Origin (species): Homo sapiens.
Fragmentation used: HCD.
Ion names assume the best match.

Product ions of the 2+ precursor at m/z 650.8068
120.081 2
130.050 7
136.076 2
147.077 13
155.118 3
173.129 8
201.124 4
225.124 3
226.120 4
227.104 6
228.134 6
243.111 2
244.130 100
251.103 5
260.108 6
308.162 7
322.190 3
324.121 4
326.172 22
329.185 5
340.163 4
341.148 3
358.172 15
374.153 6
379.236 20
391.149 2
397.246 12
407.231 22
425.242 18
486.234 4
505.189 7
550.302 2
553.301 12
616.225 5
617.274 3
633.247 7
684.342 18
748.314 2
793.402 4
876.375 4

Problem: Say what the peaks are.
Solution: 147.08 -> y1 +Q | 244.13 -> y2 +P | 358.17 -> y3 +N | 486.23 -> y4 +Q | 617.27 -> y5 +M | 748.31 -> y6 +M | 876.38 -> y7 +Q | 225.12 -> b2 +(pyro)-QL | 326.17 -> b3 +T | 425.24 -> b4 +V | 553.30 -> b5 +Q | 684.34 -> b6 +M | 130.05 -> y1-NH3 | 226.12 -> y2-H2O | 227.10 -> y2-NH3 | 340.16 -> y3-H2O | 341.15 -> y3-NH3 | 308.16 -> b3-H2O | 407.23 -> b4-H2O | 397.25 -> a4 | 173.13 -> internal TV-CO | 201.12 -> internal TV | 228.13 -> internal VQ | 243.11 -> internal QN | 260.11 -> internal QM | 329.19 -> internal TVQ | 374.15 -> internal MQN | 391.15 -> internal QMM | 505.19 -> internal MMQN

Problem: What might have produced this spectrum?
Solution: (pyro)-QLTVQMMQNPQ, 99%